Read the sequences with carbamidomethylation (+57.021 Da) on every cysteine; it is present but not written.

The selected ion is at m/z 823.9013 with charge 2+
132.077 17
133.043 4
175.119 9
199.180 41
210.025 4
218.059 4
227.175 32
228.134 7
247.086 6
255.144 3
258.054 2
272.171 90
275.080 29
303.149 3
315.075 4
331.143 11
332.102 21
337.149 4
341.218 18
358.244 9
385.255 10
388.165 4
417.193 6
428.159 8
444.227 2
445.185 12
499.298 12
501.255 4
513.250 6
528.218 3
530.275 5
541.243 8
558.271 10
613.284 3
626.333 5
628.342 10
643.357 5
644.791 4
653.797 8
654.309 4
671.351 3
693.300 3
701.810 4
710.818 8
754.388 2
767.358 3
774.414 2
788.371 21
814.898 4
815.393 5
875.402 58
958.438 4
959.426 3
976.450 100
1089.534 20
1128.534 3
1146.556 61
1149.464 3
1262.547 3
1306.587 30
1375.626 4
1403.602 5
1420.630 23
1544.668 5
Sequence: ILNCGLTSCENIPR (0.99)
Modified residues: only the fixed ones; Formula: C67H115N21O23S2; Precursor error: -2.2 ppm; Explained intensity: 88%; Bonds covered: 13 of 13; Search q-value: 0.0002; Protein's organism: Toxoplasma gondii; Residues the ladder does not order: none
Peak identities:
y1	175.119
y2	272.171
y3	385.255
y4	499.298
y5	628.342
y6	788.371
y7	875.402
y8	976.450
y9	1089.534
y10	1146.556
y11	1306.587
y11(2+)	653.797
y12	1420.630
y12(2+)	710.818
y13(2+)	767.358
b2	227.175
b3	341.218
b5	558.271
b6	671.351
b11	1262.547
b12	1375.626
y2-17	255.144
y8-18	958.438
y8-17	959.426
y11-18(2+)	644.791
y12-17	1403.602
y12-18(2+)	701.810
b5-17	541.243
b7-18	754.388
a2	199.180
a5	530.275
a6	643.357
parent-18(2+)	814.898
parent-17(2+)	815.393
internal CG	218.059
internal LN	228.134
internal NC-28	247.086
internal NC	275.080
internal CGL	331.143
internal NCG	332.102
internal LNC	388.165
internal LNCG	445.185
Imm-C(cam)	133.043

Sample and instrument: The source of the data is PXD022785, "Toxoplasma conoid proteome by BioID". The sample was prepared from Toxoplasma gondii RH. Sample conditions: strain: RH Δku80 TATi; material: tachyzoites; treatment: biotin; dose: 150 µM; time: 24 h; medium: ED1 medium in human foreskin fibroblasts; extract: streptavidin pulldown. The peptides result from digestion with trypsin. Instrument of acquisition: Q Exactive.